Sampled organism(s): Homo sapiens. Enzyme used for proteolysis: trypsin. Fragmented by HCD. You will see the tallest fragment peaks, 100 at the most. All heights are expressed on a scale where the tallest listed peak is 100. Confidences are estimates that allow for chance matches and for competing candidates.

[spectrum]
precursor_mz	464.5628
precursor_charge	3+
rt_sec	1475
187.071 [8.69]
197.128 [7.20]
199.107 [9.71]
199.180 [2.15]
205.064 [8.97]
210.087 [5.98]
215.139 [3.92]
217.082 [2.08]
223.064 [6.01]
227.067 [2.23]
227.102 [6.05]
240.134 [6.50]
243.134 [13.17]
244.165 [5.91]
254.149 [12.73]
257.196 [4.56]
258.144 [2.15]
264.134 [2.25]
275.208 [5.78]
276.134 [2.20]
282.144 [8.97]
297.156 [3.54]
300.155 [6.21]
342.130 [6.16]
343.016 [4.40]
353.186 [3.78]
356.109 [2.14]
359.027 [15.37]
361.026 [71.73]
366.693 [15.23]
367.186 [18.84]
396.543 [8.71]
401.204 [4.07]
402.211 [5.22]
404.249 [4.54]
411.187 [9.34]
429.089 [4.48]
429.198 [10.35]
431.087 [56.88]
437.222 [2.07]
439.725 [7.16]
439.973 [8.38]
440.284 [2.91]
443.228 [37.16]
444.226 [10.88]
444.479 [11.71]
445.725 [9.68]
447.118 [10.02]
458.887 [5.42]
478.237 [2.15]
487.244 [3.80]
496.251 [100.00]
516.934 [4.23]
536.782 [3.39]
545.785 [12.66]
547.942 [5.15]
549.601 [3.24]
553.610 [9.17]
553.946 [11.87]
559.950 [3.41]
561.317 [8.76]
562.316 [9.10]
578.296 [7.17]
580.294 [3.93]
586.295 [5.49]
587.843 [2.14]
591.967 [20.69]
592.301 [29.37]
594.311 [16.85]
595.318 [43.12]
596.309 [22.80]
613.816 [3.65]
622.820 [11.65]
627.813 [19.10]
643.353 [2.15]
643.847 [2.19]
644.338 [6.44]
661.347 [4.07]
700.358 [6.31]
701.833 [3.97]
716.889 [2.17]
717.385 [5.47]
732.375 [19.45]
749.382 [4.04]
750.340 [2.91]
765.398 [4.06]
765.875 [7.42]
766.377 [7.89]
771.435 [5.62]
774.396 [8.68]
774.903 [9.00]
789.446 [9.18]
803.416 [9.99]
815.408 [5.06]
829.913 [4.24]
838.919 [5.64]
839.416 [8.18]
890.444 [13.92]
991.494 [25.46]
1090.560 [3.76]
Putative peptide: M(+15.99)GPVTSAHVGTYR - near certain
Error: +0.2 ppm
Share of listed intensity explained: 38%
Cleavages seen: 9 of 12
Residues the ladder does not order: G10-R13
Ions assigned:
b2: 205.064
internal VGT-H2O: 240.134
internal GPV: 254.149
internal VGT: 258.144
y6 2+: 366.693
y11 3+: 396.543
y7 2+: 402.211
prec-CH4SO 3+: 443.228
y8 2+: 445.725
prec-NH3 3+: 458.887
y4-H2O: 478.237
y9-H2O 2+: 487.244
y4: 496.251
y10-H2O 2+: 536.782
y10 2+: 545.785
y5-NH3: 578.296
y11 2+: 594.311
y5: 595.318
y12-H2O 2+: 613.816
y12 2+: 622.820
y6: 732.375
y7: 803.416
y8: 890.444
y9: 991.494
y10: 1090.560